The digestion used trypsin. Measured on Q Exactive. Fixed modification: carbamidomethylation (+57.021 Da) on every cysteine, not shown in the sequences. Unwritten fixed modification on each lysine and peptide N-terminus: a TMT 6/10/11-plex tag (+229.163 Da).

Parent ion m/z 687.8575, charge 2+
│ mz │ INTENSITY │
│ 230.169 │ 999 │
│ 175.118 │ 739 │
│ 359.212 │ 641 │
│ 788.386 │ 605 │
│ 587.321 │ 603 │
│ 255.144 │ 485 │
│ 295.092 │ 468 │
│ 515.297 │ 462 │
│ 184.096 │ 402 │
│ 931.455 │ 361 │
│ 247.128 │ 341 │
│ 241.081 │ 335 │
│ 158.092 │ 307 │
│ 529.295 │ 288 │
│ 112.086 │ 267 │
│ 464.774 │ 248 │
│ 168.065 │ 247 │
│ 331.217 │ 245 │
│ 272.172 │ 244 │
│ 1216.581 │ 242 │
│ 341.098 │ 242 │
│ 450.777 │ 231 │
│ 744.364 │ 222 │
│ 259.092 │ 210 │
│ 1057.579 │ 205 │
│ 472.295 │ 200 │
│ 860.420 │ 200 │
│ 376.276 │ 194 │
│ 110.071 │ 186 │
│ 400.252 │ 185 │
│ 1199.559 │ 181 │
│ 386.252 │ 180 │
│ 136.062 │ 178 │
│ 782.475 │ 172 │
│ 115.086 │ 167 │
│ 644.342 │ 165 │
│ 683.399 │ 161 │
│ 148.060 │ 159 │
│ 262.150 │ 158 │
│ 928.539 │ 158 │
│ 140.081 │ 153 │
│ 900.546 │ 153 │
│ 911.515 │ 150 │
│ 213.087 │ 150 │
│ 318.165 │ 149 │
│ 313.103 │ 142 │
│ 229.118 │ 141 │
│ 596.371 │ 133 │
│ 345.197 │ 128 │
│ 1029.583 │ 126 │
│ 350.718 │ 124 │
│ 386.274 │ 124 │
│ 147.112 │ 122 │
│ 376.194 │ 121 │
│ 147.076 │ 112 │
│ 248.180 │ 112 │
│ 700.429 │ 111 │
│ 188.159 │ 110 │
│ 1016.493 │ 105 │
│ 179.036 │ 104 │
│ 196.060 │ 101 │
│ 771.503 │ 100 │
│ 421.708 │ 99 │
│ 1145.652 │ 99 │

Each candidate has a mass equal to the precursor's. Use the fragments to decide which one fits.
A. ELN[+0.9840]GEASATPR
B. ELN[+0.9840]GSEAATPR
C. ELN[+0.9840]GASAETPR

Best fit: B
Matched b and y ions per candidate: 9 for A, 11 for B and 8 for C.

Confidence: near certain
Fragment annotation: 112.086 imm R-NH3; 158.092 y1-NH3; 175.118 y1; 230.169 whole tag; 255.144 y2-NH3; 272.172 y2; 331.217 a1; 359.212 b1; 472.295 b2; 515.297 y5; 587.321 b3; 644.342 b4; 788.386 y8; 860.420 b6; 931.455 b7; 1016.493 y10